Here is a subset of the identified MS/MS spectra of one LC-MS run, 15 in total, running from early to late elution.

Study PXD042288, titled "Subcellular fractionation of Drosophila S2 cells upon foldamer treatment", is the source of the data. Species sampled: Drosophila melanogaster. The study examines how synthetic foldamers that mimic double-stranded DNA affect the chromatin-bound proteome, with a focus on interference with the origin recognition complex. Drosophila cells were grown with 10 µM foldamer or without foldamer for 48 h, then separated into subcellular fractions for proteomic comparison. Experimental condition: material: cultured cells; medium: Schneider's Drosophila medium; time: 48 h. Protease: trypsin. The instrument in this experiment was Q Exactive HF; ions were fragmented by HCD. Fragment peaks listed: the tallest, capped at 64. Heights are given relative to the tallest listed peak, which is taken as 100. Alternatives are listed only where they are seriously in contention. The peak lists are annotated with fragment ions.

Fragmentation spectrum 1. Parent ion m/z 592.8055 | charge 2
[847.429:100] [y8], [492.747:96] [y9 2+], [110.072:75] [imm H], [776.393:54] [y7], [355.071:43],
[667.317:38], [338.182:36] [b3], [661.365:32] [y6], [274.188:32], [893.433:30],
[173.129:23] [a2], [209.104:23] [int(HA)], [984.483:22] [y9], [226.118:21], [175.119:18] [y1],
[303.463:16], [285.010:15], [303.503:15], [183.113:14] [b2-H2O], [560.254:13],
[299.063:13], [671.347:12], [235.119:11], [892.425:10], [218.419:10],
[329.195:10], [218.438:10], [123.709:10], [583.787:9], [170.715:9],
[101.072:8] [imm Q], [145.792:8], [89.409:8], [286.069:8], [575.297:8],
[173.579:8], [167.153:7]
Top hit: TVHADTSAVQR, almost certain, 99%
Molecular formula: C48H81N17O18; Precursor mass error: +1.6 ppm; Intensity explained: 57%; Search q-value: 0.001; Species: Drosophila melanogaster

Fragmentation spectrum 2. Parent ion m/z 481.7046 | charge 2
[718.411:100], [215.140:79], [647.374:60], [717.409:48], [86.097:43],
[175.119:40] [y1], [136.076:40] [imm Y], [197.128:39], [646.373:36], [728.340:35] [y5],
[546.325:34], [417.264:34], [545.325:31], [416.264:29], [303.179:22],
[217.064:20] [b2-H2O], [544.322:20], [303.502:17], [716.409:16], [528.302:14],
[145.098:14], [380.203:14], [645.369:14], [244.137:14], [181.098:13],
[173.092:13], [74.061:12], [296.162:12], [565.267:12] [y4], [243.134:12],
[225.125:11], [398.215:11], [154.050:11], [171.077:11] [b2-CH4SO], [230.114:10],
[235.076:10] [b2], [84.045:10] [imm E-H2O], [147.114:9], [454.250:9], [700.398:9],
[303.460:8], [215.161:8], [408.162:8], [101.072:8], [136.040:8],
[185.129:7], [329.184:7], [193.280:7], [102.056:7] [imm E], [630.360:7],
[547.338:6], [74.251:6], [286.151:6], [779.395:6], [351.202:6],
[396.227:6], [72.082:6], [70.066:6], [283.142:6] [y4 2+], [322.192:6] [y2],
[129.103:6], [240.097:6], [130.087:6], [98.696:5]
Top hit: SM[+15.9949]YNEFR, highly likely, 90%
Molecular formula: C41H59N11O14S; Precursor mass error: -1.8 ppm; Intensity explained: 17%; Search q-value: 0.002

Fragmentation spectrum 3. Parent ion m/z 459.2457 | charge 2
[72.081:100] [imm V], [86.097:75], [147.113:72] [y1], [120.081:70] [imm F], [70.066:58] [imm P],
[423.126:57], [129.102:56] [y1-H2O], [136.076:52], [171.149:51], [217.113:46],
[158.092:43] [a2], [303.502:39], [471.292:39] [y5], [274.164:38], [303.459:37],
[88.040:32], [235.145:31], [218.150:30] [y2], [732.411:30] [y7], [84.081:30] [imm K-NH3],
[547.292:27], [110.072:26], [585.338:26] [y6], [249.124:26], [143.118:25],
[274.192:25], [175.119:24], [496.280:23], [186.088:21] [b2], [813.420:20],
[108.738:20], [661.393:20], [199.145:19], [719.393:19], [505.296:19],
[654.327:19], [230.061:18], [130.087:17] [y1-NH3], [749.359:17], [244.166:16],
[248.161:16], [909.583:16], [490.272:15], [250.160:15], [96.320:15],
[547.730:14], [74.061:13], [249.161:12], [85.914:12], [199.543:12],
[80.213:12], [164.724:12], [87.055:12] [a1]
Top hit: NAFNPGVAK, almost certain, 99%
Molecular formula: C41H64N12O12; Precursor mass error: +0.2 ppm; Intensity explained: 38%; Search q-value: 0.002; Species: Drosophila melanogaster

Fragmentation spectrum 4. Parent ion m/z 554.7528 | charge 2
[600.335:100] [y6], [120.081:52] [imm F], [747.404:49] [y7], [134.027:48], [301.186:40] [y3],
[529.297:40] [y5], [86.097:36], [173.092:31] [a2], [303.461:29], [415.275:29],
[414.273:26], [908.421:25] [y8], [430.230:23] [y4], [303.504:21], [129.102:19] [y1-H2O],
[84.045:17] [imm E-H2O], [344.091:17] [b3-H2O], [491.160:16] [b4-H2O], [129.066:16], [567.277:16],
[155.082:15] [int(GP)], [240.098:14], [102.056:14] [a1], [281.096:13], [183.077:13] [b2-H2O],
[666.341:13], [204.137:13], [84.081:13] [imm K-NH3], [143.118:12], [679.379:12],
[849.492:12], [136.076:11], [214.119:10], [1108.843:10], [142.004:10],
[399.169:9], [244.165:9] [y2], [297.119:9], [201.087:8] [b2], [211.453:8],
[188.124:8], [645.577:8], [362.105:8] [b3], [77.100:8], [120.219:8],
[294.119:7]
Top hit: EAC[+58.0055]FAVEGPK, highly likely, 90%
Species: Bos taurus

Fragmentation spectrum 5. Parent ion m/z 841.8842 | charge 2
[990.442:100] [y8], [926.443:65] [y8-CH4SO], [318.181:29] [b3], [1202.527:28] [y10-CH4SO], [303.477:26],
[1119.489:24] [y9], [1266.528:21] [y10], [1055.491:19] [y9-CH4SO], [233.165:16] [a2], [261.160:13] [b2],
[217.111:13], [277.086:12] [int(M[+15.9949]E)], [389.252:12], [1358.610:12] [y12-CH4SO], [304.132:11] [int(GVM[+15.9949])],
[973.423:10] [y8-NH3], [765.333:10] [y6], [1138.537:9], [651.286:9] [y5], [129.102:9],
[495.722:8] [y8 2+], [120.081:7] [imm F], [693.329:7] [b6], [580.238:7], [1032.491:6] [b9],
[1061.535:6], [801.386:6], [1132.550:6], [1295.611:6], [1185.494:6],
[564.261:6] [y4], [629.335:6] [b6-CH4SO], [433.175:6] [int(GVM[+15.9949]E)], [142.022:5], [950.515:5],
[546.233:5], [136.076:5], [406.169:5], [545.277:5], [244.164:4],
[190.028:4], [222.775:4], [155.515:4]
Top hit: LFGVM[+15.9949]EPQNSNQM[+15.9949]R, almost certain, 99%
Molecular formula: C69H111N21O24S2; Precursor mass error: -0.8 ppm; Intensity explained: 74%; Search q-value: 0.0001

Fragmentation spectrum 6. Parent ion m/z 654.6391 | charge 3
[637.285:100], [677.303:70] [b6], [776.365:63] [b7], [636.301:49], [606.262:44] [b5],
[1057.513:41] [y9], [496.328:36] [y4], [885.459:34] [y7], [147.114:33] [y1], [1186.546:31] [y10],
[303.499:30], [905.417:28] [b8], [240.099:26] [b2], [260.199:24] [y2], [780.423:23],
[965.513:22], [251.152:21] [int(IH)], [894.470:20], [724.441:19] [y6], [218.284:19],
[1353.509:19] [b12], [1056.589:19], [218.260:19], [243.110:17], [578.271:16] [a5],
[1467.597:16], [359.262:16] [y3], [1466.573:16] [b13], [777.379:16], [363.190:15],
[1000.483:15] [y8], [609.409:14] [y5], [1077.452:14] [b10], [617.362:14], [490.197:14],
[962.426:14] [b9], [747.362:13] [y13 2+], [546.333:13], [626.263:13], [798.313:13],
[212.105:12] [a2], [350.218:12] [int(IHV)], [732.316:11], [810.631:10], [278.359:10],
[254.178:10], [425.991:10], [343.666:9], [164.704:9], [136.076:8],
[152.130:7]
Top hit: [-17.0265]-QQTQHAVEGDC[+58.0055]DIHVLK, highly likely, 90%
Species: Bos taurus

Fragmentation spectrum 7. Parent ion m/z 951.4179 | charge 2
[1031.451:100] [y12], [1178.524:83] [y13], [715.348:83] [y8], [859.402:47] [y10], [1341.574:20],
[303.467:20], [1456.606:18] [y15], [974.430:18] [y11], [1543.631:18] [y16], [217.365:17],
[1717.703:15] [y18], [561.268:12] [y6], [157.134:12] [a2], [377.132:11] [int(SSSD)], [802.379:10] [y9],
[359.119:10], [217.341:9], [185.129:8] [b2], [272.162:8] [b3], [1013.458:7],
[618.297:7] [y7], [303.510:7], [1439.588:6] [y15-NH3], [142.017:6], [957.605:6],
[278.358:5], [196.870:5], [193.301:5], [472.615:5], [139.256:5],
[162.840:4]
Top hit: AISSSDYFGDGSPGGTGGNR, almost certain, 99%
Molecular formula: C78H116N24O32; Precursor mass error: +1.3 ppm; Intensity explained: 78%; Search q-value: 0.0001; Species: Drosophila melanogaster

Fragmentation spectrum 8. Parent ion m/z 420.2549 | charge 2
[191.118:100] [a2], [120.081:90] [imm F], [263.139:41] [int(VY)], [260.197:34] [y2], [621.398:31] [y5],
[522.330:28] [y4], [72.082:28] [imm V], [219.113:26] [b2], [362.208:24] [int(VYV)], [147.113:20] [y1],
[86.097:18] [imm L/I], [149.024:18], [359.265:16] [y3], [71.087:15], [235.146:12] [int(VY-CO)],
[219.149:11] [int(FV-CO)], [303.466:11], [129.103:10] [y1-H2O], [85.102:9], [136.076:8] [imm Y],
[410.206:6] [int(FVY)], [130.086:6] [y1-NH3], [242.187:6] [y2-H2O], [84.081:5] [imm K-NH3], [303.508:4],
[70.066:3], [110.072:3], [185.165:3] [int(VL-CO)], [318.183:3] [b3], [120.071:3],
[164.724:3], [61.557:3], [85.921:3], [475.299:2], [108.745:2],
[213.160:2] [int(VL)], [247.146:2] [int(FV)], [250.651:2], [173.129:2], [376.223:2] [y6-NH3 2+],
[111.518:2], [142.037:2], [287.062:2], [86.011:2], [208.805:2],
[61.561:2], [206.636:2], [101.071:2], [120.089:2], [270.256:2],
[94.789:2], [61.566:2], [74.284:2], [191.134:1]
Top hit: AFVYVLK, almost certain, 99%
Molecular formula: C43H66N8O9; Precursor mass error: -0.0 ppm; Intensity explained: 83%; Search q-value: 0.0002; Species: Drosophila melanogaster

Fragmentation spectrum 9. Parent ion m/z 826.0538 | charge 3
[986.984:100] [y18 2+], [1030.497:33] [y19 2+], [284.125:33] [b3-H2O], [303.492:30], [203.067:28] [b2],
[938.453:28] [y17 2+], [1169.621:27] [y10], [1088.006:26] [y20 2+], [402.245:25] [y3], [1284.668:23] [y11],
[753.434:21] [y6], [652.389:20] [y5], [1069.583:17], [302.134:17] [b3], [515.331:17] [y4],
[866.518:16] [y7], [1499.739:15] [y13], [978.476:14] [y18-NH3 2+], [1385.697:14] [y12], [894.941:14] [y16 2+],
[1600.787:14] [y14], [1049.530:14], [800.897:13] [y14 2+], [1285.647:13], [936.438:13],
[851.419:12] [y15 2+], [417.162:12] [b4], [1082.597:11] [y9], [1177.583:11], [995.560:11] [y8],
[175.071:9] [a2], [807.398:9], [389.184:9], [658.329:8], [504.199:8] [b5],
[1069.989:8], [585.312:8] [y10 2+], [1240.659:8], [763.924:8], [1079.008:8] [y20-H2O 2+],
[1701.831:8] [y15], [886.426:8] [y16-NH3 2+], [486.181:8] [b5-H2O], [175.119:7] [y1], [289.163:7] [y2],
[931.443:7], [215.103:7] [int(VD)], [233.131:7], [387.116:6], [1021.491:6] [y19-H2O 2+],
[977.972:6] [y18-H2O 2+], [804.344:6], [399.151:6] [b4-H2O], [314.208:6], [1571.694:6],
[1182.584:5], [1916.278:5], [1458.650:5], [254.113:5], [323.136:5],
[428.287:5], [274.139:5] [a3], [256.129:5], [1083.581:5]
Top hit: DSVDSPSSTTNTDSSELTHILNR, almost certain, 99%
Molecular formula: C99H162N30O44; Precursor mass error: +1.4 ppm; Intensity explained: 74%; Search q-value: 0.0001; Species: Drosophila melanogaster

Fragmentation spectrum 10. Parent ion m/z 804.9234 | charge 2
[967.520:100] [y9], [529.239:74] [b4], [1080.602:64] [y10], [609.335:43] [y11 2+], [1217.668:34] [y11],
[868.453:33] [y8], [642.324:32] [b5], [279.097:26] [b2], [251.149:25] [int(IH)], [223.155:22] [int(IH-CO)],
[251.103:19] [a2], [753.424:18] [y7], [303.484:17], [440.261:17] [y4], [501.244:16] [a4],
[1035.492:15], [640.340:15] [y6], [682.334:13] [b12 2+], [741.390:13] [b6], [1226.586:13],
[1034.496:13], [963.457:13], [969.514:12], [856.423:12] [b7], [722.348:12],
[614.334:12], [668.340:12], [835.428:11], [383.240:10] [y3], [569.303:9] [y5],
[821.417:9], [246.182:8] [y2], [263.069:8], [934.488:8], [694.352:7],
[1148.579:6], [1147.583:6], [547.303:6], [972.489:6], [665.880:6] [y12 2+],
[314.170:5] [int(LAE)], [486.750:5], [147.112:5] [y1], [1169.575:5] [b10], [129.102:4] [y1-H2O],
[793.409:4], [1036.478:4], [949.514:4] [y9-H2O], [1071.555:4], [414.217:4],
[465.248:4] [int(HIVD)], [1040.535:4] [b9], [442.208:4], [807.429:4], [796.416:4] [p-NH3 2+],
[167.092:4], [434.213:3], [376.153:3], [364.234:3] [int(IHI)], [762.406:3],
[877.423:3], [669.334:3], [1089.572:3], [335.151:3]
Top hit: DYIHIVDLAEGHVK, almost certain, 99%
Molecular formula: C73H113N19O22; Precursor mass error: +0.9 ppm; Intensity explained: 73%; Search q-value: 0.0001; Species: Drosophila melanogaster

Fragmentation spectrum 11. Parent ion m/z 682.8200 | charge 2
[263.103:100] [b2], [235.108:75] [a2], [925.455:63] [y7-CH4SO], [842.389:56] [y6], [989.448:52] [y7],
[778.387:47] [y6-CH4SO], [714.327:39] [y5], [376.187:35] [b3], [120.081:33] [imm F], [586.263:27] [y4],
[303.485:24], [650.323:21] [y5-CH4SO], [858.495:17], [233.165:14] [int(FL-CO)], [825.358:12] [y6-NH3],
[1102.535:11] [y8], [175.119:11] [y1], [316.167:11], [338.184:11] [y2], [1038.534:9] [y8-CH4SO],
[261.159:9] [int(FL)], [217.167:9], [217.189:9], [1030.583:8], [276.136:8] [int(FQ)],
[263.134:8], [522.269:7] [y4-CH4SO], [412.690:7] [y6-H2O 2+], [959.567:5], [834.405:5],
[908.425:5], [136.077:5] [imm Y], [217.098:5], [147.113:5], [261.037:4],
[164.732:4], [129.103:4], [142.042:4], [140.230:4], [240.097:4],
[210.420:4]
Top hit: DFLFQQTM[+15.9949]YR, almost certain, 99%
Molecular formula: C62H89N15O18S; Precursor mass error: +1.7 ppm; Intensity explained: 83%; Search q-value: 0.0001; Species: Drosophila melanogaster

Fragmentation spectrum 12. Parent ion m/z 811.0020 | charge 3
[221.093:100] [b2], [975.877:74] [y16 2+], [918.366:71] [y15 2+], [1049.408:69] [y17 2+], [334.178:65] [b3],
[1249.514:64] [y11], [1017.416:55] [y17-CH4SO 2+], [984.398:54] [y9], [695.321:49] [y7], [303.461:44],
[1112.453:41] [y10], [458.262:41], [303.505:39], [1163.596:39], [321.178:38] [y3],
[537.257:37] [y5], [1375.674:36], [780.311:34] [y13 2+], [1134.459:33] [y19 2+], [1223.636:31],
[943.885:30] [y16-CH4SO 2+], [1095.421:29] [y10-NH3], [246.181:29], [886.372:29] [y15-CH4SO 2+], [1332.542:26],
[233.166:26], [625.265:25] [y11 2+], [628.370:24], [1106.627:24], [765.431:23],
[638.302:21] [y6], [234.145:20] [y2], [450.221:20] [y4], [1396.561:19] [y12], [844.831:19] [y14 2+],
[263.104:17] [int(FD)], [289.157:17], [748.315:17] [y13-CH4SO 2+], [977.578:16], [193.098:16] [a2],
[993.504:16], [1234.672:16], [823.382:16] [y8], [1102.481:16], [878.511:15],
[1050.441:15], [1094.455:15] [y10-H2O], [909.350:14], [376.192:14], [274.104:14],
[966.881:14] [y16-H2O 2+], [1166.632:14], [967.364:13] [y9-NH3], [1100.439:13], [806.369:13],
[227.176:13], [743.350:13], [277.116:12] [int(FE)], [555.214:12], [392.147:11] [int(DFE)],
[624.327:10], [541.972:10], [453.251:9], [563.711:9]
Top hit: YGLFDFEYM[+15.9949]HQC[+58.0055]QGTSESSK, highly likely, 90%
Species: Drosophila melanogaster
Probable co-eluting peptide: GSEIQEVLHGLPDVK [z=2] - y2 at 246.181 | b3 at 274.104 | y4 at 458.262 | y6 at 628.370 | y7 at 765.431 | y8 at 878.511 | y9 at 977.578 | b9 at 993.504 | y10 at 1106.627

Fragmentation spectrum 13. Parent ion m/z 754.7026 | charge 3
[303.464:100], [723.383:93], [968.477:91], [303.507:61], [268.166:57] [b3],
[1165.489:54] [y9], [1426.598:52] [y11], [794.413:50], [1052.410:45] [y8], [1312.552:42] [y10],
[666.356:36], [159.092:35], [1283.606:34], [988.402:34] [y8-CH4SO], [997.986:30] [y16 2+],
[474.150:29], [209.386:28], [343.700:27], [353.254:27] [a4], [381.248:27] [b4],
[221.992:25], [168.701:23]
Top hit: GPILLQDVNFLDEM[+15.9949]SHFDR, highly likely, 90%
Molecular formula: C100H152N26O32S; Precursor mass error: +3.2 ppm; Intensity explained: 37%; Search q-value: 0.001; Species: Drosophila melanogaster

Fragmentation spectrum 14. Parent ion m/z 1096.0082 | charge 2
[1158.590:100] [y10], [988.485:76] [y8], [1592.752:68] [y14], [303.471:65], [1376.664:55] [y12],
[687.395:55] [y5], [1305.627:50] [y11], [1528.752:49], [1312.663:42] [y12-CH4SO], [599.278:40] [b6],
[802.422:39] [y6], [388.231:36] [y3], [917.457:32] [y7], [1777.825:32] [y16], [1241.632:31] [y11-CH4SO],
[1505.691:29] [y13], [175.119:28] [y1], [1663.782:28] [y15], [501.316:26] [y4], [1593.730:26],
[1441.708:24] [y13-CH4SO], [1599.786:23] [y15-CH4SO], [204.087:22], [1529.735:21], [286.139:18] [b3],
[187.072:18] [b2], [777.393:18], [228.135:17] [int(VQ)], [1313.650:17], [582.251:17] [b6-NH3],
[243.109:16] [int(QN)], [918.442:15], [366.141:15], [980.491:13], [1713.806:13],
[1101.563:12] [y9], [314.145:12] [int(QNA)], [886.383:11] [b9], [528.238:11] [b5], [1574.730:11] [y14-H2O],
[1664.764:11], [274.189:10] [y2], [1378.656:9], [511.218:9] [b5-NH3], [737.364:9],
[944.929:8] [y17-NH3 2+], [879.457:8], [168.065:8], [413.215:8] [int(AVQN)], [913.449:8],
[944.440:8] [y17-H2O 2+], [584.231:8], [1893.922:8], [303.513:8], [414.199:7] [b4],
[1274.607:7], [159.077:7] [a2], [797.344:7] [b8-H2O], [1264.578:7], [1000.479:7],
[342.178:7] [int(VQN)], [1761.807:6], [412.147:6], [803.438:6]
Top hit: DAVQNASEAM[+15.9949]GLADDWLNVR, almost certain, 99%
Molecular formula: C91H143N27O34S; Precursor mass error: +0.3 ppm; Intensity explained: 73%; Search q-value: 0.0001; Species: Drosophila melanogaster

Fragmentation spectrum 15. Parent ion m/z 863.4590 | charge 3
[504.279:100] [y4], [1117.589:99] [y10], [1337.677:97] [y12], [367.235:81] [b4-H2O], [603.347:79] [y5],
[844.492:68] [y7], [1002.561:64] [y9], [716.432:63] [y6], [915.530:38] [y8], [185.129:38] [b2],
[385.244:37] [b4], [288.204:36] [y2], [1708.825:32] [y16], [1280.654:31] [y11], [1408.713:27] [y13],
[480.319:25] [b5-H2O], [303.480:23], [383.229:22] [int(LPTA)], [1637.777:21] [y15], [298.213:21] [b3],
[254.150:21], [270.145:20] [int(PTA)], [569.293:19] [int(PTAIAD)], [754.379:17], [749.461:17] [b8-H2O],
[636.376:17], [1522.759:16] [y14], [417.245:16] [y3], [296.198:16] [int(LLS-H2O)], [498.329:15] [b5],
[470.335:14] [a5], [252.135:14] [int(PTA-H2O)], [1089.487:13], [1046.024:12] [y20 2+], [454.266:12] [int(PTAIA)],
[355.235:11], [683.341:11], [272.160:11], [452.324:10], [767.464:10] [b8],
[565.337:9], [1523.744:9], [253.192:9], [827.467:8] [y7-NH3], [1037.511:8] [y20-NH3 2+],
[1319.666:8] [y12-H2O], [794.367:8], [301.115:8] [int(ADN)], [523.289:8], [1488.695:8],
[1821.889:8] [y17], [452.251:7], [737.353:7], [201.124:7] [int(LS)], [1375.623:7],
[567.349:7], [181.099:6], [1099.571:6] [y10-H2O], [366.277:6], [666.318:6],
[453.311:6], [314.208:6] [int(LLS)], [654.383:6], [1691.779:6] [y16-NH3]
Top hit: ALLSLPTAIADNAGYDSAQLVSELR, almost certain, 99%
Molecular formula: C113H186N30O39; Precursor mass error: +2.2 ppm; Intensity explained: 83%; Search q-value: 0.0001; Species: Drosophila melanogaster